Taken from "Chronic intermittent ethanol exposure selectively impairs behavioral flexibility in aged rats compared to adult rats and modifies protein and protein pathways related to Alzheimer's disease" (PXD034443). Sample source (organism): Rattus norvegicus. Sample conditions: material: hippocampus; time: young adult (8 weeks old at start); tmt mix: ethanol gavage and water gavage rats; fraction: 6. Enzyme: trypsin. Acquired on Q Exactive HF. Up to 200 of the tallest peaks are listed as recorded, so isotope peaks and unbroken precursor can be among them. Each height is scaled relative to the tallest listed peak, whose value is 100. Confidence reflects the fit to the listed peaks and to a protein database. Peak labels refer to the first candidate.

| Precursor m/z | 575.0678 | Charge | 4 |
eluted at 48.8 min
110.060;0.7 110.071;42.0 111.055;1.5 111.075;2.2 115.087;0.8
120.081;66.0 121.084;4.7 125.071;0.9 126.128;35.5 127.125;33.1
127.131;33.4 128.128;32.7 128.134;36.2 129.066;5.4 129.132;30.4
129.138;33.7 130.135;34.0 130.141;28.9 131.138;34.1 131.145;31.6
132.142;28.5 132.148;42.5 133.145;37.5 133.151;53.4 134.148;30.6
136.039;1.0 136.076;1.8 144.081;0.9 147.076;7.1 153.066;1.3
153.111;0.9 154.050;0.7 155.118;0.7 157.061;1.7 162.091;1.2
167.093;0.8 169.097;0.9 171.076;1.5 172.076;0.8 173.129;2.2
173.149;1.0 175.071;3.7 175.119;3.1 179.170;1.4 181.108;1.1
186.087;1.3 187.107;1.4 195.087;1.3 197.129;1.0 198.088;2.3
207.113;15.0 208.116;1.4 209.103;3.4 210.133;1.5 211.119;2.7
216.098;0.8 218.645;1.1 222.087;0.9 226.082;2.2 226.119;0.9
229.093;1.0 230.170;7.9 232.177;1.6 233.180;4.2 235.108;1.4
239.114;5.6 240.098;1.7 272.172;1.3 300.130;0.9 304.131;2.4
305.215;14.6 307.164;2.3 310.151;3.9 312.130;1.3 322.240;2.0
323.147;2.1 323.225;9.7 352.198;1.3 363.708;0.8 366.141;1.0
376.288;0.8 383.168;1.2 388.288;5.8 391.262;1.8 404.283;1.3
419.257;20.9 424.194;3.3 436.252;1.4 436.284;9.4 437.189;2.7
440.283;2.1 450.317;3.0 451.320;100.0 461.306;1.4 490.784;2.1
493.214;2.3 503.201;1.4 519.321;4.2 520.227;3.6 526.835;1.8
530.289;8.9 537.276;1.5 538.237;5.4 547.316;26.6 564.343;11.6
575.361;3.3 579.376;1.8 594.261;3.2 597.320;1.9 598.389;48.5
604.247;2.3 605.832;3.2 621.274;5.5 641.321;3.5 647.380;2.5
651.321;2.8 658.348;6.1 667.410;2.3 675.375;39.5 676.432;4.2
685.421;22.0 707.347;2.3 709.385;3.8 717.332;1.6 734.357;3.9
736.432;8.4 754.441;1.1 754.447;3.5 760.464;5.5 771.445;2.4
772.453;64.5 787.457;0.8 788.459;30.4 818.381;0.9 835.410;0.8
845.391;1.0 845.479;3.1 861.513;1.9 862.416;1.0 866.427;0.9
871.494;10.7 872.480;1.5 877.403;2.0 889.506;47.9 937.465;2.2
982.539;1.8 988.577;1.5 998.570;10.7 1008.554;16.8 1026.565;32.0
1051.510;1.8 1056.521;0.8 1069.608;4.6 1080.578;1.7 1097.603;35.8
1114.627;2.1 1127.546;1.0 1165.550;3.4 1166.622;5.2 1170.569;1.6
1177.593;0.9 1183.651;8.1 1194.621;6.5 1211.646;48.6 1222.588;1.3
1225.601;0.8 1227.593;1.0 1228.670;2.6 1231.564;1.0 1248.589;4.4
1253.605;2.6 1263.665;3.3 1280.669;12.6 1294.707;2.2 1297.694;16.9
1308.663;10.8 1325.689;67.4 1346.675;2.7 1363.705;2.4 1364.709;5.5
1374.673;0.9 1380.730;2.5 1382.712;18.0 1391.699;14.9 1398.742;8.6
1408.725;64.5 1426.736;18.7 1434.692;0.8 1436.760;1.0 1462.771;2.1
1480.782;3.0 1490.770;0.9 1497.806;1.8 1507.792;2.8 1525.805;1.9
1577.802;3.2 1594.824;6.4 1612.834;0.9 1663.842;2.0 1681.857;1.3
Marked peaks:
451.320 y1
1325.689 b9
120.081 immonium F
772.453 y4
133.151 tag reporter
1211.646 b8
598.389 y2
889.506 b5
132.148 tag reporter
110.071 immonium H
675.375 b3
133.145 tag reporter
128.134 tag reporter
1097.603 b7
126.128 tag reporter
131.138 tag reporter
130.135 tag reporter
129.138 tag reporter
127.131 tag reporter
127.125 tag reporter
128.128 tag reporter
1026.565 b6
131.145 tag reporter
134.148 tag reporter
129.132 tag reporter
788.459 b4
130.141 tag reporter
132.142 tag reporter
547.316 b2
685.421 y3
419.257 b1
1426.736 b10
1297.694 a9
1008.554 b6-H2O
207.113 internal SF-CO
305.215 cleaved tag
1308.663 b9-NH3
998.570 a6
871.494 b5-H2O
530.289 b2-NH3
1398.742 a10
1183.651 a8
147.076 internal SS-CO
1194.621 b8-NH3
1594.824 b12-H2O
658.348 b3-NH3
239.114 internal TH
760.464 a4
121.084 immonium F isotope
1069.608 a7
519.321 a2
310.151 internal THA
175.071 internal SS
754.447 y4-H2O
209.103 internal HA
424.194 internal THAN
1507.792 b11-H2O
211.119 internal TH-CO
437.189 internal HANN
647.380 a3
667.410 y3-H2O
198.088 internal NT-H2O
111.075 immonium H isotope
323.147 internal HAN
597.320 b8-H2O^2
861.513 a5
1525.805 b11
1497.806 a11
391.262 a1
157.061 internal SS-H2O
1080.578 b7-NH3
872.480 b5-NH3
208.116 internal SF-CO isotope
187.107 internal VS
235.108 internal SF
186.087 internal AN
1681.857 b13-H2O
352.198 internal ITH
181.108 internal HA-CO
229.093 internal NN
300.130 internal ANN
1612.834 b12
169.097 internal VS-H2O
216.098 internal NT
Interpretation: [+304.2071]-NQQITHANNTVSSFK[+304.2071]
How sure: 0.99
Elemental formula: C87[13C]14H163N25[15N]4O31
Calculated monoisotopic mass: 2296.2421 Da
Matched intensity: 80%
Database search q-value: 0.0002
Source protein: Heat shock protein 105 kDa (Hsph1, Q66HA8)
Location: 54-68
Protein's organism: Rattus norvegicus
Neutral mass: 2296.242 Da